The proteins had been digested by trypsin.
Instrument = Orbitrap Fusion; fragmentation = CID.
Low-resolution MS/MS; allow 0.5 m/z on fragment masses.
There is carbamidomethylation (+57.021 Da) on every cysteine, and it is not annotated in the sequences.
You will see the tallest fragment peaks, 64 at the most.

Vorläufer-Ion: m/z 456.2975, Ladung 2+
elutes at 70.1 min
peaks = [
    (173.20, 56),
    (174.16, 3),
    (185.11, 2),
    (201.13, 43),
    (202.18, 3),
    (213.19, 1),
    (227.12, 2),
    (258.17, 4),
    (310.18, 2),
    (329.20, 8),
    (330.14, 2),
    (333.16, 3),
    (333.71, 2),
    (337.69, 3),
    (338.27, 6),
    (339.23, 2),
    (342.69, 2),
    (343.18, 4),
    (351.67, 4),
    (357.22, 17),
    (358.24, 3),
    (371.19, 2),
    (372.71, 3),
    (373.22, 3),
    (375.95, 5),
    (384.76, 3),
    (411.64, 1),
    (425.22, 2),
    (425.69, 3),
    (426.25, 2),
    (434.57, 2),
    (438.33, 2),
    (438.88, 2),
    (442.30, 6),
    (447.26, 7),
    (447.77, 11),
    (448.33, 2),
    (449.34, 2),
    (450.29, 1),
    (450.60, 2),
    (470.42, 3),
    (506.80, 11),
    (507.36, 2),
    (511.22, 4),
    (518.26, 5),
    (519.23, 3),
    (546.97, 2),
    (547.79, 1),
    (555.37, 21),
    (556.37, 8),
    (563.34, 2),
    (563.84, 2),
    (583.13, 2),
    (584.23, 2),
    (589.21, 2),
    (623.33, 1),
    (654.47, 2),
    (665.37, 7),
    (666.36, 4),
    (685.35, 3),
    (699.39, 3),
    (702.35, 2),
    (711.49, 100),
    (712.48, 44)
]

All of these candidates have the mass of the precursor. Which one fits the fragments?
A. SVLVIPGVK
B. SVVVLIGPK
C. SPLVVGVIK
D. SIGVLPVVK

SIGVLPVVK (D).

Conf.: secure, 99%
What each peak is:
555.37,y5
654.47,y6
711.49,y7
201.13,b2
258.17,b3
357.22,b4
470.42,b5
173.20,a2
329.20,a4
358.24,b4 iso1
556.37,y5 iso1
712.48,y7 iso1